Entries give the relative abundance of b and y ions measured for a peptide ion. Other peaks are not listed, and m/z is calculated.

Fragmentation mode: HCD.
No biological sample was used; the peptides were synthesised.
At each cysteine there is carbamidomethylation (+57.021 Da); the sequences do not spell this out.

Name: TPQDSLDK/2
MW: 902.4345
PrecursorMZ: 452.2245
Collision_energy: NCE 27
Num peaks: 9
147.113 15 y(1)
199.108 11 b(2)
262.140 7 y(2)
353.174 4 y(6)(2+)
401.701 100 y(7)(2+)
577.283 12 y(5)
705.341 18 y(6)
757.336 4 b(7)
802.394 9 y(7)

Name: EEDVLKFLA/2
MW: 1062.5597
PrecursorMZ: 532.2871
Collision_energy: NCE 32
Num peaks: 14
203.139 34 y(2)
259.092 24 b(2)
350.207 15 y(3)
374.119 18 b(3)
473.188 8 b(4)
478.302 67 y(4)
586.272 7 b(5)
591.386 100 y(5)
690.455 17 y(6)
714.367 7 b(6)
805.482 33 y(7)
861.435 27 b(7)
934.524 3 y(8)
974.519 5 b(8)

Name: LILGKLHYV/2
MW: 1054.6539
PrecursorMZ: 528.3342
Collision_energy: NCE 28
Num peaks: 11
118.086 6 y(1)
227.175 59 b(2)
281.150 19 y(2)
415.250 33 y(7)(2+)
418.208 12 y(3)
469.795 9 b(8)(2+)
471.792 17 y(8)(2+)
531.293 5 y(4)
716.409 36 y(6)
775.519 11 b(7)
829.493 100 y(7)

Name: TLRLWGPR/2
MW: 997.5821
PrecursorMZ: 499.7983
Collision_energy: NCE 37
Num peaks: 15
175.119 47 y(1)
215.139 30 b(2)
272.172 15 y(2)
329.193 54 y(3)
364.216 3 b(6)(2+)
371.240 41 b(3)
392.732 14 y(6)(2+)
449.275 14 y(7)(2+)
484.324 17 b(4)
515.273 74 y(4)
628.357 100 y(5)
670.404 29 b(5)
727.425 66 b(6)
784.458 1 y(6)
824.478 12 b(7)

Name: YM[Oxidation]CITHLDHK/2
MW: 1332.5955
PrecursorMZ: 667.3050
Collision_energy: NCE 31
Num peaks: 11
147.113 29 y(1)
284.172 100 y(2)
311.106 61 b(2)
399.199 23 y(3)
471.137 33 b(3)
585.773 42 y(9)(2+)
649.342 16 y(5)
750.389 75 y(6)
863.473 48 y(7)
1023.504 94 y(8)
1050.438 38 b(8)

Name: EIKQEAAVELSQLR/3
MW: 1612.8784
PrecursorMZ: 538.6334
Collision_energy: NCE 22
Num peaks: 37
175.119 8 y(1)
208.634 1 y(3)(2+)
243.134 5 b(2)
252.150 4 y(4)(2+)
288.203 18 y(2)
308.692 15 y(5)(2+)
314.669 1 b(5)(2+)
350.187 8 b(6)(2+)
371.229 1 b(3)
373.214 11 y(6)(2+)
385.706 24 b(7)(2+)
416.262 21 y(3)
422.748 30 y(7)(2+)
435.240 24 b(8)(2+)
458.267 3 y(8)(2+)
493.785 1 y(9)(2+)
499.761 46 b(9)(2+)
503.294 100 y(4)
556.303 13 b(10)(2+)
599.819 5 b(11)(2+)
616.378 73 y(5)
622.336 1 y(11)(2+)
628.330 4 b(5)
663.849 2 b(12)(2+)
686.383 7 y(12)(2+)
699.367 7 b(6)
720.391 1 b(13)(2+)
742.925 1 y(13)(2+)
745.420 73 y(6)
770.404 34 b(7)
844.489 12 y(7)
869.473 9 b(8)
915.526 4 y(8)
986.563 1 y(9)
998.515 12 b(9)
1111.599 1 b(10)
1198.631 1 b(11)

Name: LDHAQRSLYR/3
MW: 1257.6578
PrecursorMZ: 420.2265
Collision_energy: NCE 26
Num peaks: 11
175.119 6 y(1)
229.118 9 b(2)
338.182 3 y(2)
347.703 5 y(5)(2+)
366.177 6 b(3)
411.733 14 y(6)(2+)
447.251 64 y(7)(2+)
515.781 98 y(8)(2+)
538.298 5 y(4)
542.780 3 b(9)(2+)
573.294 100 y(9)(2+)

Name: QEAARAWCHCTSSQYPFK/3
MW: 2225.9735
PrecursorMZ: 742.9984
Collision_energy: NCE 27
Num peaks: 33
147.113 29 y(1)
258.108 13 b(2)
294.181 16 y(2)
329.146 4 b(3)
391.234 100 y(3)
407.204 2 b(7)(2+)
487.219 5 b(8)(2+)
554.297 19 y(4)
555.749 26 b(9)(2+)
559.253 10 y(9)(2+)
627.782 30 y(10)(2+)
635.764 32 b(10)(2+)
682.356 5 y(5)
686.288 11 b(11)(2+)
729.804 4 b(12)(2+)
769.388 14 y(6)
773.320 13 b(13)(2+)
800.837 6 y(12)(2+)
813.400 16 b(7)
836.356 8 y(13)(2+)
837.349 45 b(14)(2+)
856.420 33 y(7)
914.406 5 y(14)(2+)
918.881 57 b(15)(2+)
949.925 12 y(15)(2+)
957.468 62 y(8)
973.431 26 b(8)
985.443 53 y(16)(2+)
1040.941 14 b(17)(2+)
1049.965 19 y(17)(2+)
1110.490 11 b(9)
1117.498 49 y(9)
1254.557 12 y(10)

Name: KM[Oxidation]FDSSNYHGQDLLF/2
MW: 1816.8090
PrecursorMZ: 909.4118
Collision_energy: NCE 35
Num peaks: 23
166.086 9 y(1)
276.138 21 b(2)
279.170 15 y(2)
423.206 5 b(3)
538.233 11 b(4)
563.735 12 b(9)(2+)
592.245 14 b(10)(2+)
597.283 2 y(10)(2+)
625.265 2 b(5)
656.275 13 b(11)(2+)
712.297 3 b(6)
713.788 100 b(12)(2+)
770.330 24 b(13)(2+)
826.340 6 b(7)
826.872 7 b(14)(2+)
829.420 13 y(7)
989.403 12 b(8)
992.484 2 y(8)
1126.462 4 b(9)
1193.559 2 y(10)
1280.591 4 y(11)
1395.618 3 y(12)
1542.686 2 y(13)

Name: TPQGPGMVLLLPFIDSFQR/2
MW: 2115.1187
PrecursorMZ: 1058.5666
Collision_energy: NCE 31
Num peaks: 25
175.119 13 y(1)
199.108 6 b(2)
327.166 4 b(3)
384.188 12 b(4)
537.278 26 y(4)
652.305 7 y(5)
669.302 7 b(7)
765.389 3 y(6)
768.371 11 b(8)
866.976 3 y(15)(2+)
881.455 8 b(9)
895.487 3 y(16)(2+)
994.539 8 b(10)
1008.043 6 y(18)(2+)
1009.510 100 y(8)
1107.623 5 b(11)
1122.594 37 y(9)
1235.678 28 y(10)
1348.762 44 y(11)
1447.831 29 y(12)
1578.871 6 y(13)
1635.893 4 y(14)
1732.945 14 y(15)
1789.967 14 y(16)
1918.026 5 y(17)

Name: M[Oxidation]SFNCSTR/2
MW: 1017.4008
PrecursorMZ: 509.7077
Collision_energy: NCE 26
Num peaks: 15
175.119 14 y(1)
235.075 56 b(2)
262.118 4 y(4)(2+)
276.167 18 y(2)
319.140 4 y(5)(2+)
363.199 32 y(3)
382.143 31 b(3)
392.674 13 y(6)(2+)
436.190 2 y(7)(2+)
496.186 9 b(4)
523.229 57 y(4)
637.272 100 y(5)
656.217 6 b(5)
784.341 89 y(6)
871.373 46 y(7)